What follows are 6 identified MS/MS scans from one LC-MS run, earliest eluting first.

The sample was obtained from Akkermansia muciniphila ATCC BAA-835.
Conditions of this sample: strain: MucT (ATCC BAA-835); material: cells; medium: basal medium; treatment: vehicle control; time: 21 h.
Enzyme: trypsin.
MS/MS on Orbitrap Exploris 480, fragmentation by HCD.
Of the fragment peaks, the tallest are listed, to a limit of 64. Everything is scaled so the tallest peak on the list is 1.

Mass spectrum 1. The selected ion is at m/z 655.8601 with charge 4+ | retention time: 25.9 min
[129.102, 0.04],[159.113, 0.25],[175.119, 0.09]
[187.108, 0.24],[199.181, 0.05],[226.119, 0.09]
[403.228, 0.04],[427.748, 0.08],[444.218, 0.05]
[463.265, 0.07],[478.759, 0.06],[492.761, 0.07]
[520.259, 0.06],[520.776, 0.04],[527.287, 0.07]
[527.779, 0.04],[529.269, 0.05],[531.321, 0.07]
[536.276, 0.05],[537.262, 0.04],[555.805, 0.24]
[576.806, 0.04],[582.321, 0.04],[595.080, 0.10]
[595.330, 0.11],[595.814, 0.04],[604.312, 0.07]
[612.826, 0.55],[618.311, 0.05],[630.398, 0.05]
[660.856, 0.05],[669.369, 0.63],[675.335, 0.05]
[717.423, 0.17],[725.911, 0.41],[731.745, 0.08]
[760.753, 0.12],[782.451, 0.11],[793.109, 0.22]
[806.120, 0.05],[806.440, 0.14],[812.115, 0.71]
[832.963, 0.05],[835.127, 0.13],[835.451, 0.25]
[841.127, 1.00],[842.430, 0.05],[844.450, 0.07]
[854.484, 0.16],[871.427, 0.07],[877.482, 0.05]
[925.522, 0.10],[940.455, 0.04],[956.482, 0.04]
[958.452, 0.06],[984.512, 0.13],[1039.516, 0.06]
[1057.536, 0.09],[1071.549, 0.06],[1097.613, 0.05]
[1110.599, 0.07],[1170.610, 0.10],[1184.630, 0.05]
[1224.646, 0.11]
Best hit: VSGPSGSRDLTIIINGQAHSVKVER
Confidence in the match: firm, 99%
Next best: none
Formula: C111H190N36O37
Precursor error: +0.8 ppm
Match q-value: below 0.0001
Source protein: Methylmalonyl-CoA carboxytransferase (Amuc_2034, B2UP73)
Stretches of unproven order: G6-L10, V23-E24
Peak annotations:
[129.102, 0.04] "none",[159.113, 0.25] "a2",[175.119, 0.09] "y1"
[187.108, 0.24] "b2",[199.181, 0.05] "none",[226.119, 0.09] "b3-H2O"
[403.228, 0.04] "y3",[427.748, 0.08] "y7(2+)",[444.218, 0.05] "none"
[463.265, 0.07] "y8(2+)",[478.759, 0.06] "none",[492.761, 0.07] "none"
[520.259, 0.06] "b11-H2O(2+)",[520.776, 0.04] "none",[527.287, 0.07] "y9(2+)"
[527.779, 0.04] "none",[529.269, 0.05] "b11(2+)",[531.321, 0.07] "y4"
[536.276, 0.05] "none",[537.262, 0.04] "none",[555.805, 0.24] "y10(2+)"
[576.806, 0.04] "b12-H2O(2+)",[582.321, 0.04] "none",[595.080, 0.10] "y22(4+)"
[595.330, 0.11] "y22(4+) M+1",[595.814, 0.04] "none",[604.312, 0.07] "y11-NH3(2+)"
[612.826, 0.55] "y11(2+)",[618.311, 0.05] "none",[630.398, 0.05] "y5"
[660.856, 0.05] "y12-NH3(2+)",[669.369, 0.63] "y12(2+)",[675.335, 0.05] "none"
[717.423, 0.17] "y6",[725.911, 0.41] "y13(2+)",[731.745, 0.08] "y20(3+)"
[760.753, 0.12] "y21(3+)",[782.451, 0.11] "y14(2+)",[793.109, 0.22] "y22(3+)"
[806.120, 0.05] "none",[806.440, 0.14] "none",[812.115, 0.71] "y23(3+)"
[832.963, 0.05] "none",[835.127, 0.13] "none",[835.451, 0.25] "none"
[841.127, 1.00] "y24(3+)",[842.430, 0.05] "none",[844.450, 0.07] "none"
[854.484, 0.16] "y7",[871.427, 0.07] "none",[877.482, 0.05] "none"
[925.522, 0.10] "y8",[940.455, 0.04] "none",[956.482, 0.04] "b10"
[958.452, 0.06] "none",[984.512, 0.13] "none",[1039.516, 0.06] "b11-H2O"
[1057.536, 0.09] "b11",[1071.549, 0.06] "none",[1097.613, 0.05] "none"
[1110.599, 0.07] "y10",[1170.610, 0.10] "b12",[1184.630, 0.05] "none"
[1224.646, 0.11] "y11"

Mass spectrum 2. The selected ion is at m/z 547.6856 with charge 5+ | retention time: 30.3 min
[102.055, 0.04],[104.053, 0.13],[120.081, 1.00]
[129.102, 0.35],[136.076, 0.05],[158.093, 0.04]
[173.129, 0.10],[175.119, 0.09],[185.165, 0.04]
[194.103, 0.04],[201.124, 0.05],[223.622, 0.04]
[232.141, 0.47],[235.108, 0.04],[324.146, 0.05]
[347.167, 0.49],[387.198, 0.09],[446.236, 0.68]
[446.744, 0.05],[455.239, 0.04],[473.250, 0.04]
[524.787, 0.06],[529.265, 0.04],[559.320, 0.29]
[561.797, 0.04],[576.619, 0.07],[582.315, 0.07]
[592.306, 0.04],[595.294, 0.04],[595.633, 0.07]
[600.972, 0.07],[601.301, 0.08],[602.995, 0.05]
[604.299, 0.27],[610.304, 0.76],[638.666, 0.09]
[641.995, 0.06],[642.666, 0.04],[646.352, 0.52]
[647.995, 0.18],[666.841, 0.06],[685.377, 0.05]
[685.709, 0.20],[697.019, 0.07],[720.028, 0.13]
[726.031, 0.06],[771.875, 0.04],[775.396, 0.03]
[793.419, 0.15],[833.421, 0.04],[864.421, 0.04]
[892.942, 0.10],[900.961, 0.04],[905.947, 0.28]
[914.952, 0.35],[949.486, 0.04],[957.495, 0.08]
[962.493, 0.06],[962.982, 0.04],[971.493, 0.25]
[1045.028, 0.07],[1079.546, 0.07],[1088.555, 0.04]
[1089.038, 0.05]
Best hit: GTKWHPGKGVGMGRDYTIFSLVDGR
Confidence in the match: firm, 99%
Next best: none
Formula: C122H188N36O34S
Precursor error: +3.9 ppm
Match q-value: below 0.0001
Source protein: Large ribosomal subunit protein bL27 (rpmA, B2UNV3)
Stretches of unproven order: G1-W4, P6-K8, G9-V10, G11-Y16
Peak annotations:
[102.055, 0.04] "none",[104.053, 0.13] "imm. M",[120.081, 1.00] "imm. F"
[129.102, 0.35] "none",[136.076, 0.05] "imm. Y",[158.093, 0.04] "y1-NH3"
[173.129, 0.10] "internal SL-CO",[175.119, 0.09] "y1",[185.165, 0.04] "none"
[194.103, 0.04] "none",[201.124, 0.05] "internal SL",[223.622, 0.04] "y4(2+)"
[232.141, 0.47] "y2",[235.108, 0.04] "internal FS",[324.146, 0.05] "internal WH"
[347.167, 0.49] "y3",[387.198, 0.09] "none",[446.236, 0.68] "y4"
[446.744, 0.05] "b8(2+)",[455.239, 0.04] "b4-H2O",[473.250, 0.04] "b4"
[524.787, 0.06] "b10(2+)",[529.265, 0.04] "none",[559.320, 0.29] "y5"
[561.797, 0.04] "none",[576.619, 0.07] "b16(3+)",[582.315, 0.07] "a5"
[592.306, 0.04] "b5-H2O",[595.294, 0.04] "none",[595.633, 0.07] "none"
[600.972, 0.07] "none",[601.301, 0.08] "none",[602.995, 0.05] "none"
[604.299, 0.27] "none",[610.304, 0.76] "b5",[638.666, 0.09] "none"
[641.995, 0.06] "none",[642.666, 0.04] "none",[646.352, 0.52] "y6"
[647.995, 0.18] "b18(3+)",[666.841, 0.06] "none",[685.377, 0.05] "none"
[685.709, 0.20] "none",[697.019, 0.07] "b19(3+)",[720.028, 0.13] "none"
[726.031, 0.06] "b20(3+)",[771.875, 0.04] "none",[775.396, 0.03] "none"
[793.419, 0.15] "y7",[833.421, 0.04] "none",[864.421, 0.04] "b16(2+)"
[892.942, 0.10] "none",[900.961, 0.04] "none",[905.947, 0.28] "b17-H2O(2+)"
[914.952, 0.35] "b17(2+)",[949.486, 0.04] "none",[957.495, 0.08] "none"
[962.493, 0.06] "b18-H2O(2+)",[962.982, 0.04] "b18-NH3(2+)",[971.493, 0.25] "b18(2+)"
[1045.028, 0.07] "b19(2+)",[1079.546, 0.07] "b20-H2O(2+)",[1088.555, 0.04] "none"
[1089.038, 0.05] "none"

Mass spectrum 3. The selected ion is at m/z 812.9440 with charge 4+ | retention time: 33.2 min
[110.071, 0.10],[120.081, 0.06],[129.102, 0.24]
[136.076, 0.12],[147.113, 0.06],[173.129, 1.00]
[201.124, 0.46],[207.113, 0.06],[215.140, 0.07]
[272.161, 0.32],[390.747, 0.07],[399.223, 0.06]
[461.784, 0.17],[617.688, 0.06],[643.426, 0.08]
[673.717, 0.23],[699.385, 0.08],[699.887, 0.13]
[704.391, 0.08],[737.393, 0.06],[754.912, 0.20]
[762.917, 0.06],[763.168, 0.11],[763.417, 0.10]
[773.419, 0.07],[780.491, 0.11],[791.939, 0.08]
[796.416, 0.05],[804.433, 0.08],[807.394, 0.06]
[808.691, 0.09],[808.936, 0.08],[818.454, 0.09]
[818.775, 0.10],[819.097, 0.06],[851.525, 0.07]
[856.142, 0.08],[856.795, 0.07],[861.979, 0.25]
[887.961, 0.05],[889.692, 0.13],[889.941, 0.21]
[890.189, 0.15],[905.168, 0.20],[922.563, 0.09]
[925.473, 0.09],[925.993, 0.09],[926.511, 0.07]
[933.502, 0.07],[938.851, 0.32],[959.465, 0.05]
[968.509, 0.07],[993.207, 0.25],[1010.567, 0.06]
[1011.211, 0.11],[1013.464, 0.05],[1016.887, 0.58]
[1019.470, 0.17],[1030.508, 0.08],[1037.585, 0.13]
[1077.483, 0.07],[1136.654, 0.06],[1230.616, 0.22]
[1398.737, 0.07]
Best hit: SIAYTFLYRDPAKTLTAAEVDAAHQRVLK
Confidence in the match: firm, 99%
Next best: none
Formula: C147H234N40O43
Precursor error: +3.6 ppm
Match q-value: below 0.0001
Source protein: Phenylalanine--tRNA ligase beta subunit (pheT, B2UP38)
Stretches of unproven order: S1-I2, Y8-D10, P11-A12, T14-L15, A17-E19, Q25-L28
Peak annotations:
[110.071, 0.10] "imm. H",[120.081, 0.06] "imm. F",[129.102, 0.24] "y1-H2O"
[136.076, 0.12] "imm. Y",[147.113, 0.06] "y1",[173.129, 1.00] "a2"
[201.124, 0.46] "b2",[207.113, 0.06] "none",[215.140, 0.07] "internal TL"
[272.161, 0.32] "b3",[390.747, 0.07] "y6(2+)",[399.223, 0.06] "none"
[461.784, 0.17] "y8(2+)",[617.688, 0.06] "y17(3+)",[643.426, 0.08] "y5"
[673.717, 0.23] "y19(3+)",[699.385, 0.08] "none",[699.887, 0.13] "none"
[704.391, 0.08] "y13(2+)",[737.393, 0.06] "none",[754.912, 0.20] "y14(2+)"
[762.917, 0.06] "y27(4+)",[763.168, 0.11] "y27(4+) M+1",[763.417, 0.10] "y27(4+) M+2"
[773.419, 0.07] "none",[780.491, 0.11] "y6",[791.939, 0.08] "none"
[796.416, 0.05] "b7",[804.433, 0.08] "none",[807.394, 0.06] "none"
[808.691, 0.09] "precursor-NH3(4+)",[808.936, 0.08] "precursor-NH3(4+) M+1",[818.454, 0.09] "y22(3+)"
[818.775, 0.10] "none",[819.097, 0.06] "none",[851.525, 0.07] "y7"
[856.142, 0.08] "y23(3+)",[856.795, 0.07] "none",[861.979, 0.25] "y16(2+)"
[887.961, 0.05] "none",[889.692, 0.13] "none",[889.941, 0.21] "none"
[890.189, 0.15] "none",[905.168, 0.20] "y24(3+)",[922.563, 0.09] "y8"
[925.473, 0.09] "none",[925.993, 0.09] "none",[926.511, 0.07] "none"
[933.502, 0.07] "none",[938.851, 0.32] "y25(3+)",[959.465, 0.05] "none"
[968.509, 0.07] "none",[993.207, 0.25] "y26(3+)",[1010.567, 0.06] "none"
[1011.211, 0.11] "none",[1013.464, 0.05] "none",[1016.887, 0.58] "y27(3+)"
[1019.470, 0.17] "none",[1030.508, 0.08] "none",[1037.585, 0.13] "y9"
[1077.483, 0.07] "none",[1136.654, 0.06] "y10",[1230.616, 0.22] "b10"
[1398.737, 0.07] "none"

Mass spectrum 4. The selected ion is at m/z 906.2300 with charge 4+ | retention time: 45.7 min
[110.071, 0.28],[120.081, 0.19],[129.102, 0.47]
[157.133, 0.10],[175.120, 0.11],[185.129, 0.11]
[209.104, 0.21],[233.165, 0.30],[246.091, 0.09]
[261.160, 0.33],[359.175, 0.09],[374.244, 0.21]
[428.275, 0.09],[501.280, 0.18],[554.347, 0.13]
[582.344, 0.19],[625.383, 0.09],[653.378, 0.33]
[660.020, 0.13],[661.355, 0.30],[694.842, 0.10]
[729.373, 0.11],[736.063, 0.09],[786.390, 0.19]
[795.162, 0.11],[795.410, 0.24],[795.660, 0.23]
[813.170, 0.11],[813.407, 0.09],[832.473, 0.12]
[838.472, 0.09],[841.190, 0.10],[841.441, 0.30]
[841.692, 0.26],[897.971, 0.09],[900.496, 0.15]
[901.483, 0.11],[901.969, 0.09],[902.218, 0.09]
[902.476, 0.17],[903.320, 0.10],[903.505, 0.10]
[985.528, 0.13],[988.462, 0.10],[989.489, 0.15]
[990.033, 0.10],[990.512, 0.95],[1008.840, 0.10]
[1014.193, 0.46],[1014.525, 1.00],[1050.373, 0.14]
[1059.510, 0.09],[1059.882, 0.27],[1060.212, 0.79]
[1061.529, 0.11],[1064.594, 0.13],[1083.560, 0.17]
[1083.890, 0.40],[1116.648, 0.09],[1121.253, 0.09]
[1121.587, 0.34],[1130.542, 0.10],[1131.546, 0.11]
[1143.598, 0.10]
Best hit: FILAHAPAVFAYDLDGRWKEFRADVGLPFGSR
Confidence in the match: good, 90%
Next best: none
Formula: C171H249N45O43
Precursor error: +6.3 ppm
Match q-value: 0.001
Source protein: Glycosyl hydrolase family 98 putative carbohydrate binding module (Amuc_1438, B2UKY7)
Stretches of unproven order: F1-I2, P7-D13, L14-D15, G16-E20, F21-D24, V25-S31
Peak annotations:
[110.071, 0.28] "imm. H",[120.081, 0.19] "imm. F",[129.102, 0.47] "none"
[157.133, 0.10] "none",[175.120, 0.11] "y1",[185.129, 0.11] "none"
[209.104, 0.21] "none",[233.165, 0.30] "a2",[246.091, 0.09] "none"
[261.160, 0.33] "b2",[359.175, 0.09] "none",[374.244, 0.21] "b3"
[428.275, 0.09] "none",[501.280, 0.18] "none",[554.347, 0.13] "a5"
[582.344, 0.19] "b5",[625.383, 0.09] "a6",[653.378, 0.33] "b6"
[660.020, 0.13] "y17(3+)",[661.355, 0.30] "y12(2+)",[694.842, 0.10] "none"
[729.373, 0.11] "none",[736.063, 0.09] "y19(3+)",[786.390, 0.19] "none"
[795.162, 0.11] "none",[795.410, 0.24] "none",[795.660, 0.23] "none"
[813.170, 0.11] "none",[813.407, 0.09] "none",[832.473, 0.12] "y8"
[838.472, 0.09] "none",[841.190, 0.10] "y30(4+)",[841.441, 0.30] "y30(4+) M+1"
[841.692, 0.26] "y30(4+) M+2",[897.971, 0.09] "none",[900.496, 0.15] "none"
[901.483, 0.11] "none",[901.969, 0.09] "precursor-NH3(4+)",[902.218, 0.09] "precursor-NH3(4+) M+1"
[902.476, 0.17] "precursor-NH3(4+) M+2",[903.320, 0.10] "none",[903.505, 0.10] "none"
[985.528, 0.13] "none",[988.462, 0.10] "none",[989.489, 0.15] "none"
[990.033, 0.10] "none",[990.512, 0.95] "y26(3+)",[1008.840, 0.10] "none"
[1014.193, 0.46] "y27(3+)",[1014.525, 1.00] "y27(3+) M+1",[1050.373, 0.14] "none"
[1059.510, 0.09] "none",[1059.882, 0.27] "y28(3+)",[1060.212, 0.79] "y28(3+) M+1"
[1061.529, 0.11] "none",[1064.594, 0.13] "none",[1083.560, 0.17] "y29(3+)"
[1083.890, 0.40] "y29(3+) M+1",[1116.648, 0.09] "none",[1121.253, 0.09] "y30(3+)"
[1121.587, 0.34] "y30(3+) M+1",[1130.542, 0.10] "none",[1131.546, 0.11] "none"
[1143.598, 0.10] "none"
Probably mixed in: NMITGAAQMDGAILVVAASDGPMPQTR [z=3] - b2 246.091, b3 359.175, y4 501.280, y6 729.373, y9 988.462

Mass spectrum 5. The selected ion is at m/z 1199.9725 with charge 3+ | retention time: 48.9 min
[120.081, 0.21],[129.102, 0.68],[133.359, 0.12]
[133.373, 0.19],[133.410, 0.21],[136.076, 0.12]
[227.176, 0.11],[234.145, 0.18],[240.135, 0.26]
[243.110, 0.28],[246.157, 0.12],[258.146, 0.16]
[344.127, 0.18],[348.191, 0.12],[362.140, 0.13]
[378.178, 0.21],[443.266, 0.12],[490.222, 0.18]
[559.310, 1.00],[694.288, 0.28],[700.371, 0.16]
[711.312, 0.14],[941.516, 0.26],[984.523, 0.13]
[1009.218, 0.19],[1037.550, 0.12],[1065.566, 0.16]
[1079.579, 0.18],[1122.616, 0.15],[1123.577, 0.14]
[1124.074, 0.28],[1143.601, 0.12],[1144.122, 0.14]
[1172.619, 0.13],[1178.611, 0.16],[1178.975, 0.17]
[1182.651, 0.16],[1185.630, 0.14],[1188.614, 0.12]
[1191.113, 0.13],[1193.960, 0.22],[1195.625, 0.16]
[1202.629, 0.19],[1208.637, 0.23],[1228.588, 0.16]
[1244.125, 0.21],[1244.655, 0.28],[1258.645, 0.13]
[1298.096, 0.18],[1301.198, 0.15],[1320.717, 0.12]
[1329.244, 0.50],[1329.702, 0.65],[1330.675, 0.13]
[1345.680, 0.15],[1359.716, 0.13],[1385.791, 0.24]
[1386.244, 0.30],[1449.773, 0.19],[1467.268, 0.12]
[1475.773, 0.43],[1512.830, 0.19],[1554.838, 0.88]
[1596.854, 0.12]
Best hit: MTEKPIQLGLAGLGTVGSGVYETLCRNHALLEAR
Confidence in the match: good, 90%
Next best: none
Formula: C156H261N45O48S2
Precursor error: +4.2 ppm
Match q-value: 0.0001
Source protein: Homoserine dehydrogenase (Amuc_1964, B2UNR1)
Stretches of unproven order: M1-E3, P5-I6, Q7-L8, G9-L10, G12-L13, G14-L24, C25-E32, A33-R34
Peak annotations:
[120.081, 0.21] "none",[129.102, 0.68] "none",[133.359, 0.12] "none"
[133.373, 0.19] "none",[133.410, 0.21] "none",[136.076, 0.12] "imm. Y"
[227.176, 0.11] "none",[234.145, 0.18] "none",[240.135, 0.26] "internal GTV-H2O"
[243.110, 0.28] "none",[246.157, 0.12] "y2",[258.146, 0.16] "internal GTV"
[344.127, 0.18] "b3-H2O",[348.191, 0.12] "none",[362.140, 0.13] "b3"
[378.178, 0.21] "none",[443.266, 0.12] "none",[490.222, 0.18] "none"
[559.310, 1.00] "none",[694.288, 0.28] "none",[700.371, 0.16] "b6"
[711.312, 0.14] "none",[941.516, 0.26] "b8",[984.523, 0.13] "none"
[1009.218, 0.19] "none",[1037.550, 0.12] "none",[1065.566, 0.16] "none"
[1079.579, 0.18] "none",[1122.616, 0.15] "none",[1123.577, 0.14] "y21(2+)"
[1124.074, 0.28] "y21(2+) M+1",[1143.601, 0.12] "b23-NH3(2+)",[1144.122, 0.14] "none"
[1172.619, 0.13] "none",[1178.611, 0.16] "none",[1178.975, 0.17] "none"
[1182.651, 0.16] "b11",[1185.630, 0.14] "none",[1188.614, 0.12] "none"
[1191.113, 0.13] "none",[1193.960, 0.22] "precursor-H2O(3+)",[1195.625, 0.16] "none"
[1202.629, 0.19] "none",[1208.637, 0.23] "b24(2+)",[1228.588, 0.16] "none"
[1244.125, 0.21] "y24(2+)",[1244.655, 0.28] "none",[1258.645, 0.13] "none"
[1298.096, 0.18] "none",[1301.198, 0.15] "none",[1320.717, 0.12] "none"
[1329.244, 0.50] "none",[1329.702, 0.65] "b26-NH3(2+)",[1330.675, 0.13] "none"
[1345.680, 0.15] "none",[1359.716, 0.13] "none",[1385.791, 0.24] "none"
[1386.244, 0.30] "none",[1449.773, 0.19] "y28(2+)",[1467.268, 0.12] "none"
[1475.773, 0.43] "none",[1512.830, 0.19] "none",[1554.838, 0.88] "y30(2+)"
[1596.854, 0.12] "none"

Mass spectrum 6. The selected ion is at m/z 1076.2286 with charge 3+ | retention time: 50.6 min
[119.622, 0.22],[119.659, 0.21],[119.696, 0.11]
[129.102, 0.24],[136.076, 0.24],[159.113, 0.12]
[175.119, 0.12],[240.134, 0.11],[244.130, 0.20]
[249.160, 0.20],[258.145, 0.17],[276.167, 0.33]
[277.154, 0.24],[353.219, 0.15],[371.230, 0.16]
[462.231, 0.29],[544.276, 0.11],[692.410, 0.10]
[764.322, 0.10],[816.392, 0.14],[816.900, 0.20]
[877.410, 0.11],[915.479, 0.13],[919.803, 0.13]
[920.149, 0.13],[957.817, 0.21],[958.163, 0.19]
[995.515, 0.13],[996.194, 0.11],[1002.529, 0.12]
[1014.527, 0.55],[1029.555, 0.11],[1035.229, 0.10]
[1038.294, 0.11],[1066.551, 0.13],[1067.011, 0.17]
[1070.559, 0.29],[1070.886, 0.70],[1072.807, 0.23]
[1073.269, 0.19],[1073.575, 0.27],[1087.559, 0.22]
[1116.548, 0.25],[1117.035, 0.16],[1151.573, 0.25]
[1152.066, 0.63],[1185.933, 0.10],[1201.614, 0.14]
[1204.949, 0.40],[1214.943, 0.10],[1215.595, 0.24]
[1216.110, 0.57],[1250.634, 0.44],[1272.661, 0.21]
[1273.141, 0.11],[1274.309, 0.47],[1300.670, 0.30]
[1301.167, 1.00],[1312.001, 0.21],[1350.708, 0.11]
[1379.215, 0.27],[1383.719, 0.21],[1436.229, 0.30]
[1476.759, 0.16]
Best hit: SVGLNGVGIKAVNALSDFFEIQAYRDGETR
Confidence in the match: good, 90%
Next best: none
Formula: C142H224N40O46
Precursor error: +6.9 ppm
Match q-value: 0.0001
Source protein: DNA topoisomerase (ATP-hydrolyzing) (Amuc_1194, B2URD4)
Stretches of unproven order: S1-G3, L4-V7, G8-I9, A11-D17, F18-D26, G27-E28
Peak annotations:
[119.622, 0.22] "none",[119.659, 0.21] "none",[119.696, 0.11] "none"
[129.102, 0.24] "none",[136.076, 0.24] "imm. Y",[159.113, 0.12] "a2"
[175.119, 0.12] "y1",[240.134, 0.11] "none",[244.130, 0.20] "b3"
[249.160, 0.20] "none",[258.145, 0.17] "none",[276.167, 0.33] "y2"
[277.154, 0.24] "none",[353.219, 0.15] "none",[371.230, 0.16] "none"
[462.231, 0.29] "y4",[544.276, 0.11] "none",[692.410, 0.10] "none"
[764.322, 0.10] "none",[816.392, 0.14] "y13(2+)",[816.900, 0.20] "y13(2+) M+1"
[877.410, 0.11] "none",[915.479, 0.13] "none",[919.803, 0.13] "none"
[920.149, 0.13] "none",[957.817, 0.21] "none",[958.163, 0.19] "none"
[995.515, 0.13] "none",[996.194, 0.11] "none",[1002.529, 0.12] "none"
[1014.527, 0.55] "none",[1029.555, 0.11] "none",[1035.229, 0.10] "none"
[1038.294, 0.11] "none",[1066.551, 0.13] "none",[1067.011, 0.17] "none"
[1070.559, 0.29] "precursor-NH3(3+)",[1070.886, 0.70] "precursor-NH3(3+) M+1",[1072.807, 0.23] "none"
[1073.269, 0.19] "none",[1073.575, 0.27] "none",[1087.559, 0.22] "none"
[1116.548, 0.25] "none",[1117.035, 0.16] "none",[1151.573, 0.25] "y20(2+)"
[1152.066, 0.63] "y20(2+) M+1",[1185.933, 0.10] "none",[1201.614, 0.14] "none"
[1204.949, 0.40] "none",[1214.943, 0.10] "none",[1215.595, 0.24] "y21(2+)"
[1216.110, 0.57] "none",[1250.634, 0.44] "none",[1272.661, 0.21] "none"
[1273.141, 0.11] "none",[1274.309, 0.47] "none",[1300.670, 0.30] "y23(2+)"
[1301.167, 1.00] "none",[1312.001, 0.21] "none",[1350.708, 0.11] "none"
[1379.215, 0.27] "none",[1383.719, 0.21] "none",[1436.229, 0.30] "none"
[1476.759, 0.16] "none"